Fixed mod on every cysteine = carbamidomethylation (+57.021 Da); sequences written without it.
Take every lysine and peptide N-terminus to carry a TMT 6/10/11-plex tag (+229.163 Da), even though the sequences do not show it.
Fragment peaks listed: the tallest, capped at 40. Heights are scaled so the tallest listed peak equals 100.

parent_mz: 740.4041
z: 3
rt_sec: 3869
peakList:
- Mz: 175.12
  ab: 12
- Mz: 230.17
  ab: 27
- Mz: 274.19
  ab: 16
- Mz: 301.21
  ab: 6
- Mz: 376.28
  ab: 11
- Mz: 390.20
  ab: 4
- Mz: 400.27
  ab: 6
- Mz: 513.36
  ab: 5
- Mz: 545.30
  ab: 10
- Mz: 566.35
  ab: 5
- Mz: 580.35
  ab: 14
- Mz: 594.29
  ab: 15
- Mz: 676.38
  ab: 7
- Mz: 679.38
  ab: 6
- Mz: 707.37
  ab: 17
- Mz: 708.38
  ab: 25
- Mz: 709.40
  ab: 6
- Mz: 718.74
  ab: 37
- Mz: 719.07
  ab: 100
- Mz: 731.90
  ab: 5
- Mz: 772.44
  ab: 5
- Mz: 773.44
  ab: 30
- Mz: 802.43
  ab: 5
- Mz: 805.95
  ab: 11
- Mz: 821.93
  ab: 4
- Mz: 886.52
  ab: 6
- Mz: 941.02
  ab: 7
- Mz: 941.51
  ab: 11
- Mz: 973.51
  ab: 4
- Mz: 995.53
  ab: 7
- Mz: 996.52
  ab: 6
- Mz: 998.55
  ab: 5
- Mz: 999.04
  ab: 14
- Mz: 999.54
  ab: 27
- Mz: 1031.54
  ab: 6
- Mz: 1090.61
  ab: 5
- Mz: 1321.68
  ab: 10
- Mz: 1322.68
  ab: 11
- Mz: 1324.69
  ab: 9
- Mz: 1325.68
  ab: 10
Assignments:
175.12 y1
274.19 y2
545.30 y5
301.21 b1
400.27 b2
513.36 b3
802.43 b5
580.35 b6^2+
973.51 b14^2+
719.07 precursor-CH4SO^3+
230.17 intact tag
Possible identities:
1) AVLCEKPM[Oxidation]GVN[Deamidated]AAEVR (confidence 0.75)
2) none of these (confidence 0.25)

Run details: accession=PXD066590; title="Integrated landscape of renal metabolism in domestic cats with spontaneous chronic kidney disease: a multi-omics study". Sample source (organism): Felis catus. Conditions of this sample: material: kidney cortex. The peptides result from digestion with trypsin. Recorded on Orbitrap Fusion Lumos.